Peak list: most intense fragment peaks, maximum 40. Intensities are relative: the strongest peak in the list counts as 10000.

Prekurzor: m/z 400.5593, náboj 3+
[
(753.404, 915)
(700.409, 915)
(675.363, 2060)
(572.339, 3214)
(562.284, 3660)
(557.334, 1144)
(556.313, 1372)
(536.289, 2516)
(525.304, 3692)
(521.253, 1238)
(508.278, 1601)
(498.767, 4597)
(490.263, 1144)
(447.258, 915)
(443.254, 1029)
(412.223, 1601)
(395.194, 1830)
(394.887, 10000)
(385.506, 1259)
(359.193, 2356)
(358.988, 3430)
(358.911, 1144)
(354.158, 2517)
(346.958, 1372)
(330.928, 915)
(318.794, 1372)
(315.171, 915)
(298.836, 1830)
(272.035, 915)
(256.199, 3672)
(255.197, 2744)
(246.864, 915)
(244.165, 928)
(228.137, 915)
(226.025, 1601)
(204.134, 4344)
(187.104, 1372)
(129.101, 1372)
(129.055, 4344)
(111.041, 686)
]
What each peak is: 129.101 (y1-H2O), 187.104 (y2-NH3), 204.134 (y2), 315.171 (b3), 394.887 (precursor-NH3+++), 395.194 (b4-NH3), 412.223 (b4), 443.254 (y8++), 447.258 (y4), 490.263 (b9-NH3++), 498.767 (b9++), 508.278 (b5-NH3), 525.304 (b5), 536.289 (y10++), 562.284 (y5), 675.363 (y6), 753.404 (b7)
Assignment: KGEPLLDKDGK, probability 0.99
Mods: none
Molecular formula: C52H90N14O18
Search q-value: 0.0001
Observed mass: 1198.656 Da
Order taken from the database: G2-E3, K8-D9, G10-K11

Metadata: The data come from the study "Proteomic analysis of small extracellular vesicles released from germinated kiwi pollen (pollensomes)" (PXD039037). Species of origin: Actinidia chinensis. The sample: material: extracellular vesicles from pollen; treatment: germinated pollen; medium: germination medium (10% sucrose, boric acid, calcium nitrate). Protease used: trypsin. For these measurements the instrument was TripleTOF 6600.